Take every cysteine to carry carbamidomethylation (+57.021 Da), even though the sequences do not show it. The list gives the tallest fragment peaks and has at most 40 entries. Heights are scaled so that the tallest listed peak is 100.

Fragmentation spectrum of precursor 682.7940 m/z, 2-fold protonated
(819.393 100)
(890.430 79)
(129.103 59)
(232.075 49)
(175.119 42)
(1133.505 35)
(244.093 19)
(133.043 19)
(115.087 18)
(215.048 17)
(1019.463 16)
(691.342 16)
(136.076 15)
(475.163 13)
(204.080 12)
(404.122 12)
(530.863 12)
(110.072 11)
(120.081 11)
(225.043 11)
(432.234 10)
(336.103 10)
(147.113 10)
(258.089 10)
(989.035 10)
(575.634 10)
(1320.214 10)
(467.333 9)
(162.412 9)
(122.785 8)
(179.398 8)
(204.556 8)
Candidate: ACNEAGACVAWR
ID confidence: firm
Molecular formula: C55H85N19O18S2
Intensity explained: 63%
Bonds covered: 7 of 11
Observed mass: 1363.573 Da
Order not fixed by the main ion series: A1-C2, G6-A7, C8-V9, A10-W11
Peak labels: y7 at 819.393 | y8 at 890.430 | b2 at 232.075 | y1 at 175.119 | y10 at 1133.505 | NE internal at 244.093 | C(cam) immonium at 133.043 | y9 at 1019.463 | y5 at 691.342 | b4 at 475.163 | a2 at 204.080 | CNE internal at 404.122 | y3 at 432.234

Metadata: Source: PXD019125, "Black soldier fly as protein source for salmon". organism=Salmo salar. The study tested how diets with graded levels of black soldier fly larvae meal or paste, replacing part of the protein of a fishmeal and plant protein control diet, affect gut health, immune response and the skin mucus proteome of pre-smolt Atlantic salmon. Seven diets (two controls, three larvae meal levels, two larvae paste levels) were fed to triplicate tanks for seven weeks, and skin mucus from three fish per diet was analysed by label-free proteomics. Recorded for this sample: material: skin mucus; time: 7 weeks of feeding. Proteolytic enzyme: trypsin. Precursors were fragmented using HCD; instrument: Q Exactive.